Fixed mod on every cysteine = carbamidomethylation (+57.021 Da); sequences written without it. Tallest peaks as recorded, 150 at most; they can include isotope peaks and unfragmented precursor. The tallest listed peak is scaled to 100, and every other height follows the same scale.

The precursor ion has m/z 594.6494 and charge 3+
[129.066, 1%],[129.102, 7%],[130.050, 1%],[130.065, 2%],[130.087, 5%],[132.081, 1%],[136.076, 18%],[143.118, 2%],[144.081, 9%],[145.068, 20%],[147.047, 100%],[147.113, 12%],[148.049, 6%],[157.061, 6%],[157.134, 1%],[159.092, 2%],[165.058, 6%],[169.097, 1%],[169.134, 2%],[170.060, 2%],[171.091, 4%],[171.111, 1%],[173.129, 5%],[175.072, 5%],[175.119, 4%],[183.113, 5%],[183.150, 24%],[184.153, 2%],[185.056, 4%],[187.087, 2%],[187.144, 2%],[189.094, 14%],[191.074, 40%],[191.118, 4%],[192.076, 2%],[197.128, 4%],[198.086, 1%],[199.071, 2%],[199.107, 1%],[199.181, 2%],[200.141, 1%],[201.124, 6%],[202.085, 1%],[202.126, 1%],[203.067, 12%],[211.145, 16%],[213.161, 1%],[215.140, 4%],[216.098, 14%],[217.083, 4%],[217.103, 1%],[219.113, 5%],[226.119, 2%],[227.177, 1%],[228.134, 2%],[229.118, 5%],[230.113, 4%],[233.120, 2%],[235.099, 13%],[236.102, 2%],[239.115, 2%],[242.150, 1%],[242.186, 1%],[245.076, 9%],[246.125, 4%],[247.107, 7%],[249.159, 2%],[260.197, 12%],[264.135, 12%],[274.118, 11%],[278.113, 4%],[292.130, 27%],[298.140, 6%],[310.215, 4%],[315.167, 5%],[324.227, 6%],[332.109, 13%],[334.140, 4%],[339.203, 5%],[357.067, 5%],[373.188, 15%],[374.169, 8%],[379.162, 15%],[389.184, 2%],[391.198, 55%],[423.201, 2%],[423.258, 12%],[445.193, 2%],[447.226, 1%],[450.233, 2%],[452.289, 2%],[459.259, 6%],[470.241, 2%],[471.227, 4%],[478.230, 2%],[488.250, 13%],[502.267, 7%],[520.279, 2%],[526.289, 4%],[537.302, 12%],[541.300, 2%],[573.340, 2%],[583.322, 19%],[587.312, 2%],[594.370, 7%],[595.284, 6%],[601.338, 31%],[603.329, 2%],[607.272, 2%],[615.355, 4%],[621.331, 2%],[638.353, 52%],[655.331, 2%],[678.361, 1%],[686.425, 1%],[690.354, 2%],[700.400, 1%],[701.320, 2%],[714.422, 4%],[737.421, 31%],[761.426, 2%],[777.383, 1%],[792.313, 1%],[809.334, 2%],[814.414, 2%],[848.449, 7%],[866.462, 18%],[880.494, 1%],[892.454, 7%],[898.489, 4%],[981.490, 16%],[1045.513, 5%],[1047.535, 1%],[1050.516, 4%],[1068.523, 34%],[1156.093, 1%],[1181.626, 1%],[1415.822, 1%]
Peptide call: QYVPIISDEVTNYLK
ID confidence: firm, 99%
PTMs: none
Elemental formula: C82H128N18O26
Cleavages seen: 13 of 14
Precursor neutral mass: 1780.926 Da
Stretches of unproven order: Q1-Y2
Identified fragments:
129.102  y1-H2O+
130.087  y1-NH3+
136.076  imm. Y
147.113  y1+
169.134  int(VP-CO)
173.129  int(IS-CO)
175.072  int(SD-CO)
183.113  int(IS-H2O)
183.150  int(PI-CO)
184.153  int(PI-CO) isotope
185.056  int(SD-H2O)
197.128  int(VP)
198.086  int(TN-H2O)
199.181  int(II-CO)
201.124  int(IS)
202.126  int(IS) isotope
203.067  int(SD)
211.145  int(PI)
216.098  int(TN)
217.083  int(DE-CO)
217.103  int(TN) isotope
227.177  int(II)
229.118  int(EV)
242.186  y2-H2O+
245.076  int(DE)
260.197  y2+
264.135  a2+
274.118  b2-H2O+
278.113  int(NY)
292.130  b2+
310.215  int(VPI)
315.167  int(VTN)
324.227  int(PII)
332.109  int(SDE)
373.188  b3-H2O+
374.169  b3-NH3+
379.162  int(TNY)
391.198  b3+
423.258  y3+
445.193  int(ISDE)
470.241  b4-H2O+
471.227  b4-NH3+
478.230  int(VTNY)
488.250  b4+
520.279  y4-NH3+
526.289  int(PIISD)
537.302  y4+
573.340  a5+
583.322  b5-H2O+
601.338  b5+
621.331  y5-NH3+
638.353  y5+
655.331  int(PIISDE)
686.425  a6+
714.422  b6+
737.421  y6+
848.449  y7-H2O+
866.462  y7+
981.490  y8+
1045.513  b9+
1050.516  y9-H2O+
1068.523  y9+

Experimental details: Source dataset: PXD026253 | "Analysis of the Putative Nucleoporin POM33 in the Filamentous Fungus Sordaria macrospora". The sample was obtained from Sordaria macrospora. Conditions of this sample: material: mycelium; medium: biomalt maize medium (BMM), liquid; time: 3 days growth; extract: anti-TagRFP-T pulldown, in-gel tryptic digest. Proteins were proteolysed with trypsin. Spectra were acquired on Q Exactive HF. The software merged each recognised isotope cluster into one peak at charge 1.